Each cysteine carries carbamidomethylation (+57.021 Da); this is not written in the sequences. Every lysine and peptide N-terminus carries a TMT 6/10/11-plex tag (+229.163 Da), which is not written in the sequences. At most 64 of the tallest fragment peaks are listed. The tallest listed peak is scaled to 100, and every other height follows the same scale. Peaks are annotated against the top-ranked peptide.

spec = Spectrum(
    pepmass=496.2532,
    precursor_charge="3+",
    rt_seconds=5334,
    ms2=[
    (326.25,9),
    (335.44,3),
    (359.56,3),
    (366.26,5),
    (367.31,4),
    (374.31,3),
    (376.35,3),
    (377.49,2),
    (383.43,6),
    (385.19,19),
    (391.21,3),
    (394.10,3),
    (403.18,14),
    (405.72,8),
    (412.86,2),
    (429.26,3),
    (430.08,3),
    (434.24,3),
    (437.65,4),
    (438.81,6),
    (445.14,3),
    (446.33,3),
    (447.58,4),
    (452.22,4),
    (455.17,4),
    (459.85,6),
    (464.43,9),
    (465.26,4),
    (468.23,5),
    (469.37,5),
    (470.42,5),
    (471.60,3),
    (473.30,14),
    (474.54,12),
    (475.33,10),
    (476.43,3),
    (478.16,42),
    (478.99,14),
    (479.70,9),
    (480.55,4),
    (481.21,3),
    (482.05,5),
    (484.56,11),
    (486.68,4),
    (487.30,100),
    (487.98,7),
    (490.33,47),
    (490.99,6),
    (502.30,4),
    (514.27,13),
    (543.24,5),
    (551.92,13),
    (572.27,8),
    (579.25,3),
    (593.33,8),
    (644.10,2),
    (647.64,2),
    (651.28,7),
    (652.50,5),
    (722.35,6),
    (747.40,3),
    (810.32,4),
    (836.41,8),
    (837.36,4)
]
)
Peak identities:
y_3 +PLR	385.19
y_4 +E	514.27
y_5 +H	651.28
y_5^2	326.25
b_3 +FSE	593.33
b_4 +E	722.35
b_5 +N	836.41
b_6^2 +H	487.30
b_7^2 +E	551.92
b_6-H2O^2	478.16
precursor-H2O^3	490.33
b_5 M+1	837.36
Best candidate: FSEENHEPLR (prob. 99%)
Chemical formula: C62[13C]4H100N17[15N]O21; Monoisotopic mass: 1485.7415 Da; Intensity explained: 50%; Protein: Vacuolar protein sorting-associated protein 35 (Vps35, A0A8I6AI89); Precursor neutral mass: 1485.738 Da; Specificity: one end was not made by the enzyme; Stretches of unproven order: F1-E3, P8-R10

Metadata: The sample analysed here came from Rattus norvegicus. Protease for the digest: trypsin. Which instrument and fragmentation? Orbitrap Fusion Lumos and CID. Fragment masses are of low resolution, good to about 0.5 m/z.